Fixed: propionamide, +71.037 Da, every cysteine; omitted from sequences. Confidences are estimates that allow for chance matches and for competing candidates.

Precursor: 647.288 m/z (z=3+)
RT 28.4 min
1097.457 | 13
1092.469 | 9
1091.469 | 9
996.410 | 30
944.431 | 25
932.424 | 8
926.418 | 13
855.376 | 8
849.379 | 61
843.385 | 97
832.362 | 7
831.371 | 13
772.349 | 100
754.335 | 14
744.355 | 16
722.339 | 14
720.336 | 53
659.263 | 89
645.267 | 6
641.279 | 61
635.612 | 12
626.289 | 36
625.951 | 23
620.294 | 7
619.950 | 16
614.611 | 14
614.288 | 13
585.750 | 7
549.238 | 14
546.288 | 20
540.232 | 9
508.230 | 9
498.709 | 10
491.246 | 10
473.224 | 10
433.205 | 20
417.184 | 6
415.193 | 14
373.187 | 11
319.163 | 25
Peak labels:
| m/z | ion |
|---|---|
| 319.163 | y3 +N[+0.9840]GK |
| 433.205 | y4 +N |
| 546.288 | y5 +I |
| 720.336 | y6 +C |
| 849.379 | y7 +E |
| 996.410 | y8 +M[+15.9949] |
| 498.709 | y8^2 |
| 1097.457 | y9 +T |
| 549.238 | y9^2 |
| 415.193 | b3 +ERE |
| 659.263 | b5 +DE |
| 772.349 | b6 +I |
| 843.385 | b7 +A |
| 944.431 | b8 +T |
| 1091.469 | b9 +M[+15.9949] |
| 754.335 | b12^2 +ECI |
| 831.371 | y7-18 |
| 832.362 | y7-17 |
| 540.232 | y9-18^2 |
| 926.418 | b8-18 |
| 744.355 | a6 |
| 625.951 | p-64^3 |
| 641.279 | p-18^3 |
| 626.289 | p-64^3 M+1 |
| 1092.469 | b9 M+1 |
Assignment: EREDEIATM[+15.9949]ECINN[+0.9840]GK, probable
Chemical formula: C76H126N22O33S2; Share of listed intensity explained: 84%; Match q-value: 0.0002; Measured neutral mass: 1938.842 Da

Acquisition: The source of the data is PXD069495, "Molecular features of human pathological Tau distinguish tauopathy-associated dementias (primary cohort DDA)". Sample origin: Homo sapiens. Recorded for this sample: material: cerebral cortex; clinical group: Alzheimer disease; extract: sarkosyl-insoluble fraction. Digestion: trypsin. The measurements were made on timsTOF Pro.